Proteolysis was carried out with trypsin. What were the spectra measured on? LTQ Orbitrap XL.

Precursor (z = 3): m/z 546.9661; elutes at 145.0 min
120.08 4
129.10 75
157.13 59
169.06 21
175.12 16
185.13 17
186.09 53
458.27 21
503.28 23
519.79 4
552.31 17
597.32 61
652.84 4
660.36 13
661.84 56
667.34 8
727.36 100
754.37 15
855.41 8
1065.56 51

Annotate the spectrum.
175.12 (y1) | 552.31 (y4) | 667.34 (y5) | 754.37 (y6) | 1065.56 (y9) | 186.09 (b2) | 169.06 (b2-NH3) | 120.08 (imm F)

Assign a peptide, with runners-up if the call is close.
GQLFKPITSDYTLR
Certainty: very high

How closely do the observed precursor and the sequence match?
A theoretical m/z of 546.9665 puts the error at -0.8 ppm.

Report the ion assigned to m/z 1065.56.
Ion: y9. m/z: 1065.56. Corresponds to the last 9 residues (PITSDYTLR), charge 1+.

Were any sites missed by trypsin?
Zero.